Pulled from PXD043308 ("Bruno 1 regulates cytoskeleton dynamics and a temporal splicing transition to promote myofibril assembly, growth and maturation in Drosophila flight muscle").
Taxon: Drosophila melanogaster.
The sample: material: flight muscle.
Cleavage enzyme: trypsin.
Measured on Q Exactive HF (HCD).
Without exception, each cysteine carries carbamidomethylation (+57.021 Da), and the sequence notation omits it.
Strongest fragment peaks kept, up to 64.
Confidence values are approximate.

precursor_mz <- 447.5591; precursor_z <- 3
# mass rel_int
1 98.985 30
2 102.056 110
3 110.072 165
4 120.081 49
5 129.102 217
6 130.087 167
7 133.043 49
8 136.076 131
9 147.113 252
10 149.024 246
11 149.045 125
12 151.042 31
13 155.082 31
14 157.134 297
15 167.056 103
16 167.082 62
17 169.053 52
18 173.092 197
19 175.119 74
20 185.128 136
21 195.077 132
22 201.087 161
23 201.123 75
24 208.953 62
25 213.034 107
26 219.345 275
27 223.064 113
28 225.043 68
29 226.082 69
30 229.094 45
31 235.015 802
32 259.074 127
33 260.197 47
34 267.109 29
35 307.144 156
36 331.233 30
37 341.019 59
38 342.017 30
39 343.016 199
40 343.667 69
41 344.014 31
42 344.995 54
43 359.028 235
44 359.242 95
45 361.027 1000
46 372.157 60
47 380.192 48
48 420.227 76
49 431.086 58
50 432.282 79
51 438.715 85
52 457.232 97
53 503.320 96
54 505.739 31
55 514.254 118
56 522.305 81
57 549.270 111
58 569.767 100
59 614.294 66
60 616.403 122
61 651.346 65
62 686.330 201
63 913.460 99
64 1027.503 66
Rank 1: IAENGGIHELCK - 99%
Elemental formula: C56H93N17O19S
Calculated mass: 1339.6554 Da
Mass error: +0.0 ppm
Explained intensity: 32%
Neutral mass: 1339.655 Da
Stretches of unproven order: G5-I7
Annotated peaks:
102.056: immonium E
110.072: immonium H
129.102: y1-H2O
130.087: y1-NH3
133.043: immonium C(cam)
147.113: y1
157.134: a2
185.128: b2
229.094: int(NGG)
307.144: y2
343.667: y5++
380.192: int(IHE)
420.227: y3
457.232: y8++
505.739: y9-NH3++
514.254: y9++
549.270: y4
569.767: y10-H2O++
614.294: y11++
686.330: y5
913.460: y8
1027.503: y9